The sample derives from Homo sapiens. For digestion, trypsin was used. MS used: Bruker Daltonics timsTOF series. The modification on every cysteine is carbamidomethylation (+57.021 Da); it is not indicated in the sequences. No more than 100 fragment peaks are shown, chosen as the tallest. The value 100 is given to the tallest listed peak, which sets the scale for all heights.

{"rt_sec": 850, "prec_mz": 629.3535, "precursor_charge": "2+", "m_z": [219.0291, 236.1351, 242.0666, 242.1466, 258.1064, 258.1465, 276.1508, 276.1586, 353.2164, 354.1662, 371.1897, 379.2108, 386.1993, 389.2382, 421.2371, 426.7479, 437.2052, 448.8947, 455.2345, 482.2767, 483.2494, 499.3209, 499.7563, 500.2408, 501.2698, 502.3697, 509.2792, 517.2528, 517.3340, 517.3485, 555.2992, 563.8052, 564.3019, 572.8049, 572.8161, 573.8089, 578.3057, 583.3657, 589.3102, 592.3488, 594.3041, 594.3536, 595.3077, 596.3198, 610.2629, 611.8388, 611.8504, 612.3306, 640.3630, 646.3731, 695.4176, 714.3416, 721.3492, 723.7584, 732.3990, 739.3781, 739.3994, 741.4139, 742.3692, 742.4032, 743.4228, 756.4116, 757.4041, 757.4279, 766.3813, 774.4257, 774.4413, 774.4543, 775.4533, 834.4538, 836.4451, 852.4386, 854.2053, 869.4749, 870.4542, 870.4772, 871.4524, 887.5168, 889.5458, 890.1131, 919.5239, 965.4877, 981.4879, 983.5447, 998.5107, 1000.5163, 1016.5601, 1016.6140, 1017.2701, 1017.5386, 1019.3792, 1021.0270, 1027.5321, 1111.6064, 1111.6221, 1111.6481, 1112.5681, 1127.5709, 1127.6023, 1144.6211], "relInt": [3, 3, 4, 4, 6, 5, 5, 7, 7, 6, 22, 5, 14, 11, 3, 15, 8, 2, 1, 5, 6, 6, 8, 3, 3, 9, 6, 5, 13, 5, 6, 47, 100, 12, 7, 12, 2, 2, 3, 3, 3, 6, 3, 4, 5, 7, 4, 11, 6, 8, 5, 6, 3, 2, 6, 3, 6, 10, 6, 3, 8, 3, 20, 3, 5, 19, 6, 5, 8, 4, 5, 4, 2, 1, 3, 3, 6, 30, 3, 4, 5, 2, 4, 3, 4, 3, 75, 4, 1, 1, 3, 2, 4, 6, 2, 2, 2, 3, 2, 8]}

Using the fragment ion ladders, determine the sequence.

Precursor record: m/z 629.3535 | charge 2+ | neutral mass 1256.692 Da.

We read the y series from the C-terminus, starting from water plus a proton (19.018):
y2 276.1586: +257.1408 = a gap that may be E + K, or R + T (this step gives no order)
y3 389.2382: +113.0796 = L/I
y4 517.3340: +128.0958 = K
y5 646.3731: +129.0391 = E
y6 774.4413: +128.0682 = Q
y7 887.5168: +113.0755 = L/I
y8 1016.5601: +129.0433 = E
y9 1144.6211: +128.0610 = Q
MH+ - last y ion: 113.08 = L/I

The b ladder begins at 1.007 (a proton) and is read from the N-terminus:
b2 242.1466: +241.1393 = a gap that may be L/I + Q (this step gives no order)
b3 371.1897: +129.0431 = E
b5 612.3306: +241.1409 = a gap that may be L/I + Q (this step gives no order)
b7 869.4749: +257.1443 = a gap that may be E + K, or R + T (this step gives no order)
b9 1111.6064: +242.1315 = a gap that may be E + L/I, or K + N (this step gives no order)
From the end of the b ladder to the whole peptide (MH+, less water): 128.08 = K

Across the two ladders, b 1111.6064 to the complement of y 276.1586: 129.06 = E

The matching sequence is IQELQEKLEK, which has a calculated mass of 1256.698 Da. Note that the steps do not separate L from I.

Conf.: high
Peak assignments: 276.16 (y2), 389.24 (y3), 517.33 (y4), 646.37 (y5), 774.44 (y6), 887.52 (y7), 1016.56 (y8), 1144.62 (y9), 572.82 (y9++), 242.15 (b2), 371.19 (b3), 612.33 (b5), 869.47 (b7), 1111.61 (b9), 258.15 (y2-H2O), 499.32 (y4-H2O), 756.41 (y6-H2O), 757.40 (y6-NH3), 379.21 (y6-NH3++), 870.48 (y7-NH3), 1127.60 (y9-NH3), 563.81 (y9-H2O++), 564.30 (y9-NH3++), 354.17 (b3-NH3), 595.31 (b5-NH3), 852.44 (b7-NH3), 258.11 (internal QE)